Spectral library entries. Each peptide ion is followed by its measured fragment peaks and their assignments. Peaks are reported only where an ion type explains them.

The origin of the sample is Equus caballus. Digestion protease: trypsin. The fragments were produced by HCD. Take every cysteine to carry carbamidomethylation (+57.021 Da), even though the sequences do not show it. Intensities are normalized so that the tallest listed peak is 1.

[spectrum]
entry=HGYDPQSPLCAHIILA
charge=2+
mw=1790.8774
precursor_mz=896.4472
# mass/charge,Height,ion
473.178,1.000,b4
1226.527,0.885,b11
195.088,0.777,b2
682.298,0.594,b12(2+)
785.319,0.399,b7
340.140,0.324,b3-H2O
767.309,0.117,b7-H2O
1319.708,0.099,y12
358.152,0.095,b3
1198.527,0.086,a11
698.295,0.085,b6
432.687,0.067,b8-H2O(2+)
455.165,0.061,b4-H2O
364.235,0.056,HII internal
167.093,0.054,a2
Probability: 0.99

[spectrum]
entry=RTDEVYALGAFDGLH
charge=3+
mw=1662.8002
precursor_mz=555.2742
# mass/charge,Height,ion
156.077,1.000,y1
601.292,0.869,b5
764.356,0.800,b6
835.396,0.706,b7
807.403,0.474,a7
502.226,0.470,b4
716.337,0.351,y7
326.182,0.276,y3
736.365,0.223,a6
212.102,0.211,y4-H2O(2+)
373.183,0.204,b3
588.280,0.086,y5
1005.492,0.084,b9
1162.591,0.078,y11
441.209,0.077,y4
Probability: 0.99

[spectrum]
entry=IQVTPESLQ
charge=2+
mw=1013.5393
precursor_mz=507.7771
# mass/charge,Height,ion
147.076,1.000,y1
242.150,0.549,b2
314.135,0.301,PES internal
227.103,0.290,PE internal
296.124,0.248,PES-H2O internal
442.266,0.152,b4
341.219,0.147,b3
201.124,0.140,VT internal
427.219,0.132,VTPE internal
199.108,0.130,TP internal
225.124,0.105,b2-NH3
260.160,0.103,y2
573.288,0.085,y5
173.129,0.081,VT-CO internal
329.183,0.078,y3-H2O
424.256,0.069,b4-H2O
555.276,0.049,y5-H2O
228.135,0.047,QV internal
328.148,0.046,TPE internal
737.380,0.041,b7-H2O
415.182,0.039,TPES internal
183.113,0.034,VT-H2O internal
668.358,0.034,b6
243.132,0.031,y2-NH3
310.139,0.029,TPE-H2O internal
755.394,0.026,b7
214.155,0.025,a2
217.082,0.022,ES internal
298.178,0.022,VTP internal
656.329,0.022,y6-H2O
200.140,0.022,QV-CO internal
171.113,0.021,TP-CO internal
199.072,0.020,ES-H2O internal
539.323,0.019,b5
650.350,0.017,b6-H2O
Probability: 0.99

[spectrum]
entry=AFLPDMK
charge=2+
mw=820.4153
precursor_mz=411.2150
# mass/charge,Height,ion
191.118,1.000,a2
278.153,0.741,y2
490.234,0.575,y4
213.087,0.428,PD internal
219.113,0.313,b2
233.165,0.309,FL-CO internal
147.113,0.268,y1
603.317,0.205,y5
393.181,0.141,y3
326.172,0.131,LPD internal
344.127,0.122,PDM internal
185.092,0.079,PD-CO internal
260.143,0.078,y2-H2O
472.222,0.061,y4-H2O
585.305,0.055,y5-H2O
261.160,0.036,FL internal
183.150,0.034,LP-CO internal
245.620,0.033,y4(2+)
211.144,0.031,LP internal
Probability: 0.98

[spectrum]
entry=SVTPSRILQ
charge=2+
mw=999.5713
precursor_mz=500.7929
# mass/charge,Height,ion
159.113,1.000,a2
713.431,0.968,y6
187.108,0.435,b2
814.478,0.409,y7
357.219,0.250,y6(2+)
616.377,0.241,y5
147.077,0.175,y1
567.362,0.116,PSRIL internal
341.193,0.077,PSR internal
288.156,0.070,b3
696.407,0.061,y6-NH3
695.421,0.050,y6-H2O
260.161,0.050,y2
442.243,0.041,TPSR internal
348.706,0.039,y6-NH3(2+)
201.124,0.034,VT internal
826.513,0.034,a8
243.133,0.032,y2-NH3
454.276,0.032,PSRI internal
628.339,0.031,b6
171.113,0.029,TP-CO internal
529.345,0.029,y4
242.150,0.025,y2-H2O
854.507,0.023,b8
797.458,0.022,y7-NH3
796.467,0.021,y7-H2O
599.352,0.017,y5-NH3
199.108,0.017,TP internal
407.743,0.016,y7(2+)
181.097,0.014,TP-H2O internal
398.736,0.014,y7-H2O(2+)
348.212,0.014,y6-H2O(2+)
741.420,0.013,b7
Probability: 0.99

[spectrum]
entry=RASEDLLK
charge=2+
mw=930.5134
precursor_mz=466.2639
# mass/charge,Height,ion
559.247,1.000,b5
672.332,0.460,b6
147.113,0.305,y1
757.419,0.231,a7
785.417,0.120,b7
542.222,0.090,b5-NH3
260.197,0.081,y2
444.218,0.076,b4
201.123,0.053,DL-CO internal
644.338,0.043,a6
373.282,0.040,y3
655.300,0.034,b6-NH3
242.186,0.023,y2-H2O
541.237,0.012,b5-H2O
229.118,0.011,DL internal
654.322,0.011,b6-H2O
Probability: 0.95